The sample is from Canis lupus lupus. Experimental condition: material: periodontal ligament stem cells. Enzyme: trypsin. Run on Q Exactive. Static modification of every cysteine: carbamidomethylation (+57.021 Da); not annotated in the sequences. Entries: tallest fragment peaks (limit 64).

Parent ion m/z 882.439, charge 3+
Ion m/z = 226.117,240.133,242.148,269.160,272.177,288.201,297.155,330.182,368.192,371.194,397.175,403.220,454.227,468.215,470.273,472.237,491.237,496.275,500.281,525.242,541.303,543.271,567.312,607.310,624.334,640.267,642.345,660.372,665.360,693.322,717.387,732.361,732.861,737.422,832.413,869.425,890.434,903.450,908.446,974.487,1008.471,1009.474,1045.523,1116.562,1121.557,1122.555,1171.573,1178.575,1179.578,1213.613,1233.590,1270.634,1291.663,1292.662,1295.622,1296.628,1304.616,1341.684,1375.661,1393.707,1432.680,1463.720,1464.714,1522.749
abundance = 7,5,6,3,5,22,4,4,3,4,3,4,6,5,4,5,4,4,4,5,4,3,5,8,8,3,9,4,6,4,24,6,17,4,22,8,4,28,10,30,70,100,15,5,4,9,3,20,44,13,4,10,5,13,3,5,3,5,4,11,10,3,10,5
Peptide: FSLFGLGGEPGGGGAAGPAAAADGGTVDLR 0.90
Modifications: none
Theoretical neutral mass: 2644.2881 Da
Share of listed intensity explained: 36%
Bond coverage: 14 of 29
Source protein: Golgi-resident adenosine 3',5'-bisphosphate 3'-phosphatase (BPNT2, A0A8C0NQZ6)
Position in protein: 36-65
Protein's organism: Canis lupus
Stretches of unproven order: F1-L6, G7-E9, P10-G14, G25-D28, L29-R30
Peak labels:
- int AGP, 226.117
- int PAA, 240.133
- y2, 288.201
- int AAGP, 297.155
- b3-H2O, 330.182
- y13(2+), 607.310
- y6, 660.372
- b6, 665.360
- y7, 717.387
- y8, 832.413
- y21(2+), 869.425
- b9-H2O, 890.434
- y9, 903.450
- b9, 908.446
- y10, 974.487
- y11, 1045.523
- y12, 1116.562
- y13, 1213.613
- b14, 1233.590
- y14, 1270.634
- b15, 1304.616
- b16, 1375.661
- b17, 1432.680